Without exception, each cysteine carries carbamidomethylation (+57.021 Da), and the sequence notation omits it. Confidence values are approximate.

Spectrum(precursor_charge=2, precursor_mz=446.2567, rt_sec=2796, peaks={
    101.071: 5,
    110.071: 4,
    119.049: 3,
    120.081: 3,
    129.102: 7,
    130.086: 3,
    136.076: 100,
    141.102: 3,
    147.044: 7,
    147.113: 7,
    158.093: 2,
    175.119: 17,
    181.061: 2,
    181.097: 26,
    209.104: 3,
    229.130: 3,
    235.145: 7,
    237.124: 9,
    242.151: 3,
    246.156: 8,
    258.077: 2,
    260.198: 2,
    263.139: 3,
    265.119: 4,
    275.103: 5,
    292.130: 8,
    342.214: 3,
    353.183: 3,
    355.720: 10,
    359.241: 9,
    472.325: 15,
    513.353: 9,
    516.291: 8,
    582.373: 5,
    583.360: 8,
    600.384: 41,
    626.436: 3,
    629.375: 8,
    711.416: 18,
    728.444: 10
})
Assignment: YQQLLAR - low; or YQQILAR - low
Mass alone cannot separate the I and L versions.
Observed mass: 890.499 Da
Explained peaks under the best match:
175.119,y1
246.156,y2
359.241,y3
472.325,y4
600.384,y5
728.444,y6
292.130,b2
158.093,y1-NH3
229.130,y2-NH3
342.214,y3-NH3
583.360,y5-NH3
711.416,y6-NH3
275.103,b2-NH3
242.151,QL internal
101.071,Q immonium
136.076,Y immonium

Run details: Material from Bombyx mori was analysed. Recorded for this sample: material: whole animal; time: pupa, day 3 post-pupation; stage: pupa. Proteolysis was carried out with trypsin. Precursors were fragmented using HCD; instrument: Orbitrap Exploris 480.